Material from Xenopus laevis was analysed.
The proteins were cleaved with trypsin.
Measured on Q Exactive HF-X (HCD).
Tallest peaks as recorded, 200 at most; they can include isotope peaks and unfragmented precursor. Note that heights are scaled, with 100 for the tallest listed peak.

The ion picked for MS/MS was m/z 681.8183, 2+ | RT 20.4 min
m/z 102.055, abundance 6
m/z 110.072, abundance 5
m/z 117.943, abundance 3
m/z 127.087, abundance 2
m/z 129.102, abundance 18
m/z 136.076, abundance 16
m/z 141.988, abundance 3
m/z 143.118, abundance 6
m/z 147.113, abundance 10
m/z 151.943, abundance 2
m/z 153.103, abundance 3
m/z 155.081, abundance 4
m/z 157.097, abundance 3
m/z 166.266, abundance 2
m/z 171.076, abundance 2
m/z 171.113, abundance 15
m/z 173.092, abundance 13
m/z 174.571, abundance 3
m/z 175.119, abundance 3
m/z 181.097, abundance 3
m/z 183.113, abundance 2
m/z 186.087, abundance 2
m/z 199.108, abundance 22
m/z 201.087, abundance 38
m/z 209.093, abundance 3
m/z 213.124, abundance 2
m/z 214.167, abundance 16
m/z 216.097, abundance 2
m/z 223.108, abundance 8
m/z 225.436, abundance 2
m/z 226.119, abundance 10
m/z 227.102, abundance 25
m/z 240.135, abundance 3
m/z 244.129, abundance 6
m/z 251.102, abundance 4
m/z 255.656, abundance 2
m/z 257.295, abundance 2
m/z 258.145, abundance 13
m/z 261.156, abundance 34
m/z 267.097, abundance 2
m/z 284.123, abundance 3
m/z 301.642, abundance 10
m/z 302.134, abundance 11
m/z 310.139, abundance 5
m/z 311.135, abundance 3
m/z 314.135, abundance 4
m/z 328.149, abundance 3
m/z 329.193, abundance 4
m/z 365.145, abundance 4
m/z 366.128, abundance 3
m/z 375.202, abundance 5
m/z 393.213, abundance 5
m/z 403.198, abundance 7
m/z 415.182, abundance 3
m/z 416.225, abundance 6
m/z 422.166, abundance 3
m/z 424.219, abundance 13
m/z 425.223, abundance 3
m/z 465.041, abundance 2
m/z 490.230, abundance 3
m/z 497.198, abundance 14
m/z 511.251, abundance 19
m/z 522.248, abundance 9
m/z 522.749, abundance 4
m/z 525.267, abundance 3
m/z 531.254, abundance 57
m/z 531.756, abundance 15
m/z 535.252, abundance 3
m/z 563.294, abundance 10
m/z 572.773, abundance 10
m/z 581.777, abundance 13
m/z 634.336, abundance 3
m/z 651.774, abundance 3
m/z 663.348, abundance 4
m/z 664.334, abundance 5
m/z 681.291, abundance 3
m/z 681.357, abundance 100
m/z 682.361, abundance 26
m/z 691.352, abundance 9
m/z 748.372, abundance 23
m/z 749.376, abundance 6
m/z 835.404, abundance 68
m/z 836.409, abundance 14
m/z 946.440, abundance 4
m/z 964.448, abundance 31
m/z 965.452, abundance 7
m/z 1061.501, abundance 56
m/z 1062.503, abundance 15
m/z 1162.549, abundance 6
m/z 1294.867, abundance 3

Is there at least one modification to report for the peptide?
None to report.

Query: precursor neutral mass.
M = (m/z − 1.00728) × 2 = 1361.622 Da.

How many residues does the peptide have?
It contains 14 residues.

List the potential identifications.
AETPESGGAFSGPR
How sure: 0.99

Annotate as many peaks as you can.
835.404 [y9]; 531.254 [y11 2+]; 1061.501 [y11]; 201.087 [b2]; 964.448 [y10]; 227.102 [int. PE]; 748.372 [y8]; 199.108 [int. TP]; 531.756 [y11 2+ M+1]; 1062.503 [y11 M+1]; 171.113 [int. TP-CO]; 836.409 [y9 M+1]; 173.092 [a2]; 581.777 [y12 2+]; 302.134 [b3]; 563.294 [y5]; 572.773 [y12-H2O 2+]; 522.248 [y11-H2O 2+]; 691.352 [y7]; 965.452 [y10 M+1]; 416.225 [y4]; 749.376 [y8 M+1]; 102.055 [E immonium]; 1162.549 [y12]; 310.139 [int. ETP-H2O]; 329.193 [y3]; 155.081 [int. GP]; 946.440 [y10-H2O]; 522.749 [y11-H2O 2+ M+1]; 314.135 [int. PES]; 181.097 [int. TP-H2O]; 209.093 [int. PE-H2O]; 634.336 [y6]; 284.123 [b3-H2O]; 328.149 [int. ETP]; 175.119 [y1]; 415.182 [int. TPES]; 186.087 [int. GGA]; 127.087 [int. GP-CO]

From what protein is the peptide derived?
Fibrillar collagen NC1 domain-containing protein (XELAEV_18042426mg, A0A974H606), residues 475 to 488; it is shared, with other genes numbering 1.